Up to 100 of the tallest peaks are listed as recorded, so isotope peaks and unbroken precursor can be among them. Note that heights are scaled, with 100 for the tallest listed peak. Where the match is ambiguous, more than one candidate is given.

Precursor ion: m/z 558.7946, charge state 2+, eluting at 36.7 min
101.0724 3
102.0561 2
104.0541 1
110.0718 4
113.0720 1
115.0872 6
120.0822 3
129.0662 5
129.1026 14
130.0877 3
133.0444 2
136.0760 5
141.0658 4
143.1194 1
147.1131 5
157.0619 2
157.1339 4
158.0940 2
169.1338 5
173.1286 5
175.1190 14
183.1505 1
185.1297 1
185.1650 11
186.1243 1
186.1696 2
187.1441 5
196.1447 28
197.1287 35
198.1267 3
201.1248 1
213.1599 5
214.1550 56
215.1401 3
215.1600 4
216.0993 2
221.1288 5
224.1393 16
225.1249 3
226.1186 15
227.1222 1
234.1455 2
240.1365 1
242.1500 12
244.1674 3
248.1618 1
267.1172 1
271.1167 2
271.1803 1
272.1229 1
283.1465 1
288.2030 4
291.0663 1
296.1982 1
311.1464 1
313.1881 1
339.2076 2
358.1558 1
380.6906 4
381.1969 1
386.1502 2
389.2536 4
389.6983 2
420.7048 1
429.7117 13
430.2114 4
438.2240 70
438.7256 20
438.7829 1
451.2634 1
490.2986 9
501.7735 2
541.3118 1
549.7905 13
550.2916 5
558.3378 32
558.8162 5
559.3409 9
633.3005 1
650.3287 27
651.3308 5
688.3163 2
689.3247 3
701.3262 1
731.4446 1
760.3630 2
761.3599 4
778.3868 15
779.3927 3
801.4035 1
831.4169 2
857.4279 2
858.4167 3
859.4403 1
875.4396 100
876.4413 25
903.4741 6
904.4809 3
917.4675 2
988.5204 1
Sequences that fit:
* QLPQC[Carbamidomethyl]TTLR (prob. 99%)
Mods: carbamidomethylation on C5 | Chemical formula: C46H81N15O15S | Calculated monoisotopic mass: 1115.5757 Da | Share of listed intensity explained: 69% | Cleavages seen: 8 of 8 | Species: Mus musculus | Stretches of unproven order: none
Assigned peaks: [(101.0724, "a1"), (133.0444, "C(cam) immonium"), (158.0940, "y1-NH3"), (175.1190, "y1"), (187.1441, "internal-TL-CO"), (197.1287, "internal-TL-H2O"), (214.1550, "a2"), (215.1401, "internal-TL"), (215.1600, "a2 13C"), (224.1393, "b2-H2O"), (225.1249, "b2-NH3"), (226.1186, "internal-PQ"), (227.1222, "internal-PQ 13C"), (242.1500, "b2"), (288.2030, "y2"), (380.6906, "y6-H2O^2"), (386.1502, "internal-PQC[Carbamidomethyl]"), (389.2536, "y3"), (389.6983, "y6^2"), (429.7117, "y7-NH3^2"), (430.2114, "y7-NH3^2 13C"), (438.2240, "y7^2"), (438.7256, "y7^2 13C"), (490.2986, "y4"), (549.7905, "p-H2O^2"), (550.2916, "p-H2O^2 13C"), (633.3005, "y5-NH3"), (650.3287, "y5"), (651.3308, "y5 13C"), (701.3262, "internal-PQC[Carbamidomethyl]TTL"), (761.3599, "y6-NH3"), (778.3868, "y6"), (779.3927, "y6 13C"), (857.4279, "y7-H2O"), (858.4167, "y7-NH3"), (875.4396, "y7"), (876.4413, "y7 13C"), (988.5204, "y8")]

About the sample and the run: Sample species: Mus musculus. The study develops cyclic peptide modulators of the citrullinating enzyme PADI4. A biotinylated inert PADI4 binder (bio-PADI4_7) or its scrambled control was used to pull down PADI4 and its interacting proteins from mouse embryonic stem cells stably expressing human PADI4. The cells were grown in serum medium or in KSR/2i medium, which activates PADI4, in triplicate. Proteins were proteolysed with trypsin. Spectra were recorded on Q Exactive using HCD fragmentation.